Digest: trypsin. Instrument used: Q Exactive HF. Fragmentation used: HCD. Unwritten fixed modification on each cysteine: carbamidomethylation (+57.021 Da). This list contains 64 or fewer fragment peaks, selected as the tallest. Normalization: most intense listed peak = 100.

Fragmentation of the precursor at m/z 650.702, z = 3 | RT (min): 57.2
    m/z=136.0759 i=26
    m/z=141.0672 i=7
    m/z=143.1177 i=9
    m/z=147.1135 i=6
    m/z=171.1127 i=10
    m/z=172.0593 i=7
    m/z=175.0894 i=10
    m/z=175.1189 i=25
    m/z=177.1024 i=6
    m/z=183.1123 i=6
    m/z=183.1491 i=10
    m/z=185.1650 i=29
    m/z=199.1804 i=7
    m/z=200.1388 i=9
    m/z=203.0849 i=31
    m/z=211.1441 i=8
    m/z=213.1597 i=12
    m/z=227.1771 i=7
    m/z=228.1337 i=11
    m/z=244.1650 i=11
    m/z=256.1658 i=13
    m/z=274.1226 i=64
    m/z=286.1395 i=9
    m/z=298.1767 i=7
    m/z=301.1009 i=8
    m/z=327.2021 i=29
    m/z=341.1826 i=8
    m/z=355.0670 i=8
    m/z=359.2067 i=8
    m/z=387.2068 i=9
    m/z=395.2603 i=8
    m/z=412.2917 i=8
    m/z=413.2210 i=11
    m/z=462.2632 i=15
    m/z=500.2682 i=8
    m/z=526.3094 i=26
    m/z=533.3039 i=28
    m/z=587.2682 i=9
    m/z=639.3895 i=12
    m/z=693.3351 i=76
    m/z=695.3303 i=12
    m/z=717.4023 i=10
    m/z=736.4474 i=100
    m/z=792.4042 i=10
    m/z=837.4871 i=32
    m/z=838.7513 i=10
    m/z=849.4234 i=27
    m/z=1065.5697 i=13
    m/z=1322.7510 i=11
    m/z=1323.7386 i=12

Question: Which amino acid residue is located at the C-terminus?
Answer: Arginine (R).

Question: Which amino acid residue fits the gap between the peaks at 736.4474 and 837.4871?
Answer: Difference 101.0397, in line with threonine (T) (residue mass 101.0477).

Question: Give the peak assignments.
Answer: 175.1189 y1, 413.2210 y3, 526.3094 y4, 639.3895 y5, 736.4474 y6, 837.4871 y7, 533.3039 y9++, 1322.7510 y12, 203.0849 b2, 274.1226 b3, 387.2068 b4, 175.0894 a2, 143.1177 internal-GL-CO, 171.1127 internal-GL, 183.1491 internal-PI-CO, 199.1804 internal-LI-CO, 211.1441 internal-PI, 227.1771 internal-LI, 256.1658 internal-AAL, 286.1395 internal-GLD

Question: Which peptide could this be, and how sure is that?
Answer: MAALIQSGLDLTPIITHR (confident)